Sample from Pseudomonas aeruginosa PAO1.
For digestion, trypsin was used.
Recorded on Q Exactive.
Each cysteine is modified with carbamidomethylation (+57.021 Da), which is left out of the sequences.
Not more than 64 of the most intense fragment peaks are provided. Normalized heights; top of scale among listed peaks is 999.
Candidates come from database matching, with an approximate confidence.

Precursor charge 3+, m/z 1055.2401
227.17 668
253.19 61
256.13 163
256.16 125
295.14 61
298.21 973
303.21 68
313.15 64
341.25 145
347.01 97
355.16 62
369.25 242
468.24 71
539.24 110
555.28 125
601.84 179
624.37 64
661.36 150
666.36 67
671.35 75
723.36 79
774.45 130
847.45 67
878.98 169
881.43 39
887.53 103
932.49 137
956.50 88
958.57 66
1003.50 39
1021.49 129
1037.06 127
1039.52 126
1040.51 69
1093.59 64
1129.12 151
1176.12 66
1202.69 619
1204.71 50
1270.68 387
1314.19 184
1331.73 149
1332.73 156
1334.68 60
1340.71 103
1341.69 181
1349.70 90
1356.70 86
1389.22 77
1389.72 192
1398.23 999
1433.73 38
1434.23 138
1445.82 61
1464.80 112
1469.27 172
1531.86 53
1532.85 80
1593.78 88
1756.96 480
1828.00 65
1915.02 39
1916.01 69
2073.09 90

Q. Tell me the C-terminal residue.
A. The residue is lysine (K).

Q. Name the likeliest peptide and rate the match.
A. LLAAPASPADALGTSAPQSLEPFALLSAAERK 0.99

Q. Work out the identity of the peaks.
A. 227.17 [b2]; 256.13 [internal PAS]; 256.16 [internal LAA]; 295.14 [internal PQS-H2O]; 298.21 [b3]; 303.21 [y2]; 313.15 [internal PQS]; 341.25 [a4]; 355.16 [internal PADA]; 369.25 [b4]; 468.24 [internal PADAL]; 539.24 [internal PASPAD]; 555.28 [internal PQSLE]; 601.84 [y11++]; 624.37 [b7]; 661.36 [y6]; 666.36 [y12++]; 774.45 [y7]; 878.98 [y16++]; 887.53 [y8]; 958.57 [y9]; 1037.06 [y20++]; 1093.59 [y21++]; 1129.12 [y22++]; 1202.69 [y11]; 1270.68 [y25++]; 1314.19 [y26++]; 1331.73 [y12]; 1332.73 [y12 13C]; 1340.71 [y27-H2O++]; 1349.70 [y27++]; 1389.22 [y28-H2O++]; 1389.72 [b16-H2O]; 1398.23 [y28++]; 1433.73 [y29++]; 1469.27 [y30++]; 1531.86 [y14]; 1756.96 [y16]; 1828.00 [y17]; 1915.02 [y18]; 2073.09 [y20]

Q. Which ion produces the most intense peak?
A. It is y28++ at m/z 1398.23: the last 28 residues (PASPADALGTSAPQSLEPFALLSAAERK), charge 2+.